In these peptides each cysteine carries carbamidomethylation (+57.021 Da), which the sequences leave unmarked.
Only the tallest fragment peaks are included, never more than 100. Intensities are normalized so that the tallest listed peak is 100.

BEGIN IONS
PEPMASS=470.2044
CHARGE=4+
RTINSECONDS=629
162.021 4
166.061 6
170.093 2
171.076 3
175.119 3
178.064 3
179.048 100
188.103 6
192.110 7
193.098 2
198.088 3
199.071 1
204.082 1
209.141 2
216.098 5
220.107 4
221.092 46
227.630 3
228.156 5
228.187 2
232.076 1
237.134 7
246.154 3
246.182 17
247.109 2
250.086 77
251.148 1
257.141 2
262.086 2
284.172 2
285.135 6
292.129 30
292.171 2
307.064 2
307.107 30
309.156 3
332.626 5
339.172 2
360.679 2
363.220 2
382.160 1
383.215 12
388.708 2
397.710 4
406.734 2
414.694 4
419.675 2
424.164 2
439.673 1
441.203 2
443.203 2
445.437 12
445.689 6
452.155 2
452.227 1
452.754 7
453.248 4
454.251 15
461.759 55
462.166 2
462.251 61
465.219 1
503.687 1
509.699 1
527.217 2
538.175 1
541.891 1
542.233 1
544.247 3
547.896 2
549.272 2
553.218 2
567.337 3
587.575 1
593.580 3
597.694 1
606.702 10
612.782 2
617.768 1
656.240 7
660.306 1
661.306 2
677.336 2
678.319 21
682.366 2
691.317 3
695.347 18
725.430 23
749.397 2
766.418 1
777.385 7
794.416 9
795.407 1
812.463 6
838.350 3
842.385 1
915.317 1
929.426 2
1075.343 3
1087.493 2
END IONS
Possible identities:
- VHCCPHGTSCDLAHAR (prob. 0.90)
Formula: C74H116N28O24S3
Calculated mass: 1876.7879 Da
Matched intensity: 14%
From protein: Progranulin (GRN, F7AB03)
Protein positions: 169-184
Neutral mass: 1876.788 Da
Annotation: 175.119 is y1, 192.110 is y3++, 209.141 is a2, 227.630 is y4++, 237.134 is b2, 246.154 is y2, 284.172 is y5++, 383.215 is y3, 441.203 is y12+++, 445.437 is y15++++, 445.689 is y15++++ 13C, 454.251 is y4, 465.219 is y8++, 509.699 is b9-H2O++, 544.247 is y10++, 547.896 is y14+++, 567.337 is y5, 593.580 is y15+++, 612.782 is y11++, 656.240 is b11++, 661.306 is y12++, 682.366 is y6, 842.385 is y7, 929.426 is y8, 1087.493 is y10

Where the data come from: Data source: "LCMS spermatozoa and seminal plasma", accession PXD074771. Origin (species): Equus caballus. Paired proteomic comparison of seminal plasma and spermatozoa fractions obtained from the same ejaculates of adult stallions. The aim is to compare abundance-based functional specialization between the two semen compartments. Conditions of this sample: material: seminal plasma. The digest was prepared with trypsin. Instrument = Q Exactive HF; fragmentation = HCD.